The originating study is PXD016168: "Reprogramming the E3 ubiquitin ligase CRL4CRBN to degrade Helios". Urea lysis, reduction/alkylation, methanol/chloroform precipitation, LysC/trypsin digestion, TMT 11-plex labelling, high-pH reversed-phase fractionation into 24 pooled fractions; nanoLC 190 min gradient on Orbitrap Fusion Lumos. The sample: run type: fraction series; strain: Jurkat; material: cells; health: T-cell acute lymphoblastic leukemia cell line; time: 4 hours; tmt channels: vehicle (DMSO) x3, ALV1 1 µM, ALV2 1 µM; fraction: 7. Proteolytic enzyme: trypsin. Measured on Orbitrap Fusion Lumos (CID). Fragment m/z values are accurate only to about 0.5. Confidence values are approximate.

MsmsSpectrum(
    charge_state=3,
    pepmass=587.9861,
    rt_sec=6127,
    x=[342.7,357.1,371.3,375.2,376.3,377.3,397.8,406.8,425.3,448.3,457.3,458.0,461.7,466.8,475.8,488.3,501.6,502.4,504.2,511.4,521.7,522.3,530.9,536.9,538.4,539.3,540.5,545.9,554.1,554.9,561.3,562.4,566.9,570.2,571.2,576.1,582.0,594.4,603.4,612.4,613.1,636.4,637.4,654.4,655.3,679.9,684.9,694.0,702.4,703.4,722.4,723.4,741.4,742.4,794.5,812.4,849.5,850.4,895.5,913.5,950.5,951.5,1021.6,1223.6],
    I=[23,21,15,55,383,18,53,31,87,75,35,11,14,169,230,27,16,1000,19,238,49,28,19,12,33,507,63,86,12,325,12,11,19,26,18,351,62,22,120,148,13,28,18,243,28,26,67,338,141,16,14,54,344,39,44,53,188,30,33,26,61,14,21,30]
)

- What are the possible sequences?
  (tmt)-NSASLFTASDYK(tmt)
Confidence: near certain

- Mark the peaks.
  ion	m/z
y1	376.3
y1+i	377.3
y5²⁺	406.8
b6²⁺	425.3
y6-H2O²⁺	448.3
y6²⁺	457.3
b7-H2O²⁺	466.8
b7²⁺	475.8
b3	502.4
b8²⁺	511.4
y2	539.3
y2+i	540.5
b9-H2O²⁺	545.9
b9²⁺	554.9
b10-H2O²⁺	603.4
b10²⁺	612.4
y3-H2O	636.4
y3	654.4
y3+i	655.3
b11-H2O²⁺	684.9
b11²⁺	694.0
b5	702.4
b5+i	703.4
y4-H2O	723.4
y4	741.4
y4+i	742.4
y5-H2O	794.5
y5	812.4
b6	849.5
b6+i	850.4
y6-H2O	895.5
y6	913.5
b7	950.5
b7+i	951.5
b8	1021.6
b10	1223.6

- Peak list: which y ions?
  y1, y2, y3, y4, y5 and y6.

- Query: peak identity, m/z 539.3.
  m/z: 539.3 | Ion: y2 | Description: the last 2 residues (YK), charge 1+

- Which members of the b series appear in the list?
  b3, b5, b6, b7, b8, b9, b10 and b11.

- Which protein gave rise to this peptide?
  Mortality factor 4-like protein 2 (MORF4L2, Q15014), residues 266 to 277.